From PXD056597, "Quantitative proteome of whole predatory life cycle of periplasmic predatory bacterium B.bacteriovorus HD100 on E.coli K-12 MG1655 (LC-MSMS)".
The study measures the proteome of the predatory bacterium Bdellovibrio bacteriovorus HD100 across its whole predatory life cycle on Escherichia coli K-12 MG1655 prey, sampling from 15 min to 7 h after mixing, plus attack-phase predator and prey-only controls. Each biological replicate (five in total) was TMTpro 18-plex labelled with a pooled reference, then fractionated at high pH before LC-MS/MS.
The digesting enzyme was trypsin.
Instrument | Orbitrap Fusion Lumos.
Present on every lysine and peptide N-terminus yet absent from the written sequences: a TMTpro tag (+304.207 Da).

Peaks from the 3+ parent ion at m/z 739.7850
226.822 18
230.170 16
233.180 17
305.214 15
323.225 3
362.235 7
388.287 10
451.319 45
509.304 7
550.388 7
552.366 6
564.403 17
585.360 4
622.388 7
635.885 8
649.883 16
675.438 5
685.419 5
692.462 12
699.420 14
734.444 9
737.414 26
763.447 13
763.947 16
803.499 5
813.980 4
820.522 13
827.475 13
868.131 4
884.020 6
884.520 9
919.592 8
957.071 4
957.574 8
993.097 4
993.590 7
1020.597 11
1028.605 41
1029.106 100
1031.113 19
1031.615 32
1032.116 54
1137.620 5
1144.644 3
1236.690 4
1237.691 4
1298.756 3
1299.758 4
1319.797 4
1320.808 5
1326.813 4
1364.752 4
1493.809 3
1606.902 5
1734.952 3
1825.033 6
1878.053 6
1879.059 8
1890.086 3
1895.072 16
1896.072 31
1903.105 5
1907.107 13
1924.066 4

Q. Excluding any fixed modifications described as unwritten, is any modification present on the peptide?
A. No.

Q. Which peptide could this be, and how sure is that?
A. GFLDKEVQQLK
Probability correct: 99%
Close rivals: -

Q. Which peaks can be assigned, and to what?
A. y1 (451.319), b4 (737.414), y2 (564.403), b6^2 (649.883), b8^2 isotope (763.947), cleaved tag (305.214), b7^2 (699.420), y4 (820.522), b8^2 (763.447), b9^2 (827.475), y3 (692.462), b10^2 isotope (884.520), y5 (919.592), b2 (509.304), b3 (622.388), b1 (362.235), b10^2 (884.020), y4-NH3 (803.499), y3-NH3 (675.438), b5^2 (585.360), b6 isotope (1299.758), b6 (1298.756)

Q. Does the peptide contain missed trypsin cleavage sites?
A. 1, C-terminal to K5.

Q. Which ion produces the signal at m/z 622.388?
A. m/z 622.388 corresponds to b3, i.e. the first 3 residues (GFL), charge 1+.

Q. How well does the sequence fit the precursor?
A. The m/z calculates to 739.7856, so the error is -0.8 ppm.